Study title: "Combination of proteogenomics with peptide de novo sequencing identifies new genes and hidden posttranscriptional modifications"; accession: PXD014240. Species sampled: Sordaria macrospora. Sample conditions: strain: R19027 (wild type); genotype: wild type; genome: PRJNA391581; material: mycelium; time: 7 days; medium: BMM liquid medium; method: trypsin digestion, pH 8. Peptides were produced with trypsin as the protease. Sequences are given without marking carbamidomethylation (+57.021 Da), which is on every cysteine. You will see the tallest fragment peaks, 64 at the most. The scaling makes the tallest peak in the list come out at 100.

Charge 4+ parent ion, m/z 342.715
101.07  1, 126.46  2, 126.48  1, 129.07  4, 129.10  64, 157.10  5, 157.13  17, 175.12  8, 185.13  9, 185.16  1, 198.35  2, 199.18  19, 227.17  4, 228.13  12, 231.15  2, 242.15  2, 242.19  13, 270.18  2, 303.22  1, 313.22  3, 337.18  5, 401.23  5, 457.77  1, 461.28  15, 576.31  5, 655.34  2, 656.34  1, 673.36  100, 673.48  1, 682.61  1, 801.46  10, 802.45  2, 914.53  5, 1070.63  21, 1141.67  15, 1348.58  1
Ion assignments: 175.12 is y1 | 303.22 is y2 | 461.28 is y4 | 231.15 is y4(2+) | 576.31 is y5 | 673.36 is y6 | 337.18 is y6(2+) | 801.46 is y7 | 401.23 is y7(2+) | 914.53 is y8 | 457.77 is y8(2+) | 1070.63 is y10 | 1141.67 is y11 | 227.17 is b2 | 655.34 is y6-H2O | 656.34 is y6-NH3 | 199.18 is a2 | 101.07 is int AG-CO | 129.07 is int AG | 129.10 is int GV-CO | 157.10 is int GV | 157.13 is int LA-CO | 185.13 is int LA | 228.13 is int AGV | 242.15 is int LAG | 242.19 is int LK | 270.18 is int GVL
Putative peptide: LLAGVLKPDGTKR
Conf.: 0.99
Modified residues: none; Chemical formula: C61H110N18O17; Calculated mass: 1366.8296 Da; Observed mass: 1366.831 Da